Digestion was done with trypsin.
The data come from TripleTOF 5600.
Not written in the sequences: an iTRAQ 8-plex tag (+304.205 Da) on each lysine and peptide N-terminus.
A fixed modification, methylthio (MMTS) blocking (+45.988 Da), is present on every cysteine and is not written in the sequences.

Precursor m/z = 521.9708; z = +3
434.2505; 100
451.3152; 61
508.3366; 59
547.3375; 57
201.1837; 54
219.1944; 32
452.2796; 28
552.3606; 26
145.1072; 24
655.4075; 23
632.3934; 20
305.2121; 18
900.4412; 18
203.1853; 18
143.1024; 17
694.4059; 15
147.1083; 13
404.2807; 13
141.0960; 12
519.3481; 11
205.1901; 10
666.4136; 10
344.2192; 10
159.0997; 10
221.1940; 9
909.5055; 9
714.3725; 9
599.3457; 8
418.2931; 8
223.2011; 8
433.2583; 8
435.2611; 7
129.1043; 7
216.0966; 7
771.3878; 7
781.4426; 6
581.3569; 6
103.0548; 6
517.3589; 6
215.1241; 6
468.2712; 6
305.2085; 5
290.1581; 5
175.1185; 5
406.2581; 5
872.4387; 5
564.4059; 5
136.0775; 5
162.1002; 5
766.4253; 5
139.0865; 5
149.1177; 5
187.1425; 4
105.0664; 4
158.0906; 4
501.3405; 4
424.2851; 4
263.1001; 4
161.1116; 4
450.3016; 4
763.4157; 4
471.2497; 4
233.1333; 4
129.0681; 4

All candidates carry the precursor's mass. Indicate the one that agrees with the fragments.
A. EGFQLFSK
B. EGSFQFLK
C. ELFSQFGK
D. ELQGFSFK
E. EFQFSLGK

C fits best. The b and y ion matches total 2 for A, 3 for B, 8 for C, 3 for D and 3 for E.

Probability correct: 99%
Interpreted peaks: 451.3152 -> y1; 508.3366 -> y2; 655.4075 -> y3; 434.2505 -> b1; 547.3375 -> b2; 694.4059 -> b3; 781.4426 -> b4; 909.5055 -> b5; 766.4253 -> y4-NH3; 763.4157 -> b4-H2O; 406.2581 -> a1; 519.3481 -> a2; 666.4136 -> a3; 216.0966 -> internal-SQ; 305.2121 -> whole tag